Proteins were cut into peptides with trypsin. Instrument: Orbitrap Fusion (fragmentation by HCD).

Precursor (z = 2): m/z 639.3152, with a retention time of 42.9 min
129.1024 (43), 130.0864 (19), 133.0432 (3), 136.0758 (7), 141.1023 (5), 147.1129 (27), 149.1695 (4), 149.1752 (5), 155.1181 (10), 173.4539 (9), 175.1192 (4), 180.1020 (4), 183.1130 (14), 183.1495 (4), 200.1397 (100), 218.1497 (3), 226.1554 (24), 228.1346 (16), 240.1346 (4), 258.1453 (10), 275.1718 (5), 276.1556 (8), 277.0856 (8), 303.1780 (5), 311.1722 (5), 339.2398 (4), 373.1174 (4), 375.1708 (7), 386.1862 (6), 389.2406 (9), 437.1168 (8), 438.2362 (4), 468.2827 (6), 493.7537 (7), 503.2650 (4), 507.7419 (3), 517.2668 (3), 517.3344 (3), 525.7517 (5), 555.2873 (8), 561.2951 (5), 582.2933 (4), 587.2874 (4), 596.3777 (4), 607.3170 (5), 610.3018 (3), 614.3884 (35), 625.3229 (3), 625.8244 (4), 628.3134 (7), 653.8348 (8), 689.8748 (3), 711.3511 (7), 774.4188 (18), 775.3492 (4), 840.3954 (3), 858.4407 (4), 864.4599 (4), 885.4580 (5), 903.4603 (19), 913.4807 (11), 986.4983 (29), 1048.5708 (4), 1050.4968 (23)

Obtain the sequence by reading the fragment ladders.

The uncharged mass of the precursor at m/z 639.3152 (2+) is 1276.616 Da.

y ladder as read from the C-terminus, with water plus a proton (19.018) as the base:
y1 147.1129: +128.0951 = K
y2 276.1556: +129.0427 = E
y3 389.2406: +113.0850 = L/I
y4 517.3344: +128.0938 = K
y5 614.3884: +97.0540 = P
y6 774.4188: +160.0304 = C(+57.02)
y7 903.4603: +129.0415 = E
y8 1050.4968: +147.0365 = M(+15.99)
Mass difference, last y ion to MH+: 227.13 = a gap that could be A + R, or L/I + N, or Q + V

b ions in order from the N-terminus, measured from a proton (1.007):
b2 228.1346: +227.1273 = a gap that could be A + R, or L/I + N, or Q + V
b3 375.1708: +147.0362 = M(+15.99)

Sequence with mass gaps: <gap 227.1273>M(ox)EC(cam)PKLEK. L = Leu or Ile.

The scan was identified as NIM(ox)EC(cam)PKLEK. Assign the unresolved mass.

Gap 227.1273 -> NI (227.127)
Peptide mass: 1276.616 Da (calculated).

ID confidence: 99%
Peak identities: 129.10 [y1-H2O], 130.09 [y1-NH3], 133.04 [imm(C(cam))], 147.11 [y1], 200.14 [a2], 226.16 [int(PK)], 228.13 [b2], 258.15 [y2-H2O], 276.16 [y2], 277.09 [int(M(ox)E)], 311.17 [b3-CH4SO], 339.24 [int(PKL)], 375.17 [b3], 386.19 [int(C(cam)PK)], 389.24 [y3], 437.12 [int(M(ox)EC(cam))], 468.28 [int(PKLE)], 493.75 [y8-CH4SO++], 517.33 [y4], 525.75 [y8++], 582.29 [y9++], 596.38 [y5-H2O], 607.32 [prec-CH4SO++], 614.39 [y5], 774.42 [y6], 885.46 [y7-H2O], 903.46 [y7], 986.50 [y8-CH4SO], 1050.50 [y8]
Another precursor seems to contribute: RGVIASSAGNHAQGVAYGAK, 3+, precursor 638.67. Ions: 218.15 [y2], 275.17 [y3], 438.24 [y4], 864.46 [y9], 913.48 [b10]